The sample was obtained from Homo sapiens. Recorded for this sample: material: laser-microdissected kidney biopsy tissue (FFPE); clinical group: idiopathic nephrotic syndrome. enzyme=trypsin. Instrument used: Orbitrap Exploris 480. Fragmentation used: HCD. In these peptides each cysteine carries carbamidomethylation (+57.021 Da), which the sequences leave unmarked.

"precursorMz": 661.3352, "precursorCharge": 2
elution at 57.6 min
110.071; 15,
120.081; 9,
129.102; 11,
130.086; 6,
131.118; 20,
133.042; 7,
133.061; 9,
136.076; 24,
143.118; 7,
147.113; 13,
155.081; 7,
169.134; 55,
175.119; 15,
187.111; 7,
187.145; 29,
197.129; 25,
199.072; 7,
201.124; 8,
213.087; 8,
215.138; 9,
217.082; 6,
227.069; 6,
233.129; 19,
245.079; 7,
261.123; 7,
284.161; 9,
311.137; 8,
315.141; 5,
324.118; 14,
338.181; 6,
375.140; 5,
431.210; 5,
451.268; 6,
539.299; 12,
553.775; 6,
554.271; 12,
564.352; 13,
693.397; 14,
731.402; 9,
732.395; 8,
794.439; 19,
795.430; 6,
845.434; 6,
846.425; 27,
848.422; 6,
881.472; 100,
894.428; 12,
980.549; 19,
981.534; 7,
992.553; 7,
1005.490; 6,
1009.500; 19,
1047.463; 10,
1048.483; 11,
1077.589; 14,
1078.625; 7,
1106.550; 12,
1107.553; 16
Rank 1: EDPVSTELIYR
ID confidence: very strong
Mods: none
Monoisotopic mass: 1320.6561 Da
Matched intensity: 37%
Bond coverage: 9 of 10
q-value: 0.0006
Protein: Unconventional myosin-VIIb (MYO7B, Q6PIF6)
Location: 1298-1308
Protein's organism: Homo sapiens
Peak labels:
- y1, 175.119
- y2, 338.181
- y3, 451.268
- y4, 564.352
- y5, 693.397
- y6, 794.439
- y7, 881.472
- y8, 980.549
- y9, 1077.589
- y9^2+, 539.299
- b2, 245.079
- b2-H2O, 227.069
- b3-H2O, 324.118
- a2, 217.082
- int PVS, 284.161
- int STEL, 431.210
- imm. Y, 136.076